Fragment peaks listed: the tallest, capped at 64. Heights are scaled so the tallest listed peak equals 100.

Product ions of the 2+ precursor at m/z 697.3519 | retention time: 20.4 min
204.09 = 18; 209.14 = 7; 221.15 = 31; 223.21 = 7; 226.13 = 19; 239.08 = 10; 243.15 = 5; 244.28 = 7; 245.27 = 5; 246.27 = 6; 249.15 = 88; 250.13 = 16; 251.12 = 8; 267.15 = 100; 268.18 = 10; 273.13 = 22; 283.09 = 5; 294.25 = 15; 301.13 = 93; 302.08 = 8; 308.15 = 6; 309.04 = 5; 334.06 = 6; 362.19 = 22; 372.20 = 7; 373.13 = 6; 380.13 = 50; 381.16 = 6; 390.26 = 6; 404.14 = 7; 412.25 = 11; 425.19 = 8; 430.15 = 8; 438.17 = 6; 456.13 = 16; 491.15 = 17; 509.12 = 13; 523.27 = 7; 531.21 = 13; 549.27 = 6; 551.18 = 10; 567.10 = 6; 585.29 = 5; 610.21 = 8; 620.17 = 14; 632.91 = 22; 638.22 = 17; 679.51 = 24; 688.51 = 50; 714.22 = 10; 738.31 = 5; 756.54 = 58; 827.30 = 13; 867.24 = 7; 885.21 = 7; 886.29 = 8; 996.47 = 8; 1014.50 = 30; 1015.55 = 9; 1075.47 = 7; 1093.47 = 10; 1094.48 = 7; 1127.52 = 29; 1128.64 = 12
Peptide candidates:
1) EHIEEPKTEPGK (confidence 99%)
Mods: none | Formula: C60H96N16O22 | Precursor error: +0.5 ppm | Cleavages seen: 9 of 11 | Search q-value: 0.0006 | From protein: (R,R)-butanediol dehydrogenase (bdhA, O34788) | Species: Bacillus subtilis
Ions assigned: y2 (204.09), a2 (239.08), b2-H2O (249.15), b2 (267.15), y3-H2O (283.09), y3 (301.13), b3-H2O (362.19), b3 (380.13), b3 iso1 (381.16), y4-H2O (412.25), y4 (430.15), b4-H2O (491.15), b4 (509.12), y5 (531.21), a5 (610.21), b5-H2O (620.17), y11 2+ (632.91), b5 (638.22), precursor-H2O 2+ (688.51), y7-H2O (738.31), y7 (756.54), y9-H2O (996.47), y9 (1014.50), y9 iso1 (1015.55), b9-H2O (1075.47), b9 (1093.47), b9 iso1 (1094.48), y10 (1127.52), y10 iso1 (1128.64)

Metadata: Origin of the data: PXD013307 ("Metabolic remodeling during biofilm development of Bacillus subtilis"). Sampled organism(s): Bacillus subtilis subsp. subtilis NCIB 3610 = ATCC 6051 = DSM 10. Sample details: strain: NCIB 3610; material: pellicle biofilm cells; time: 28 h. Peptides were produced with trypsin as the protease. Fragment ions were generated by HCD. MS2 resolution: low (0.5 m/z tolerance).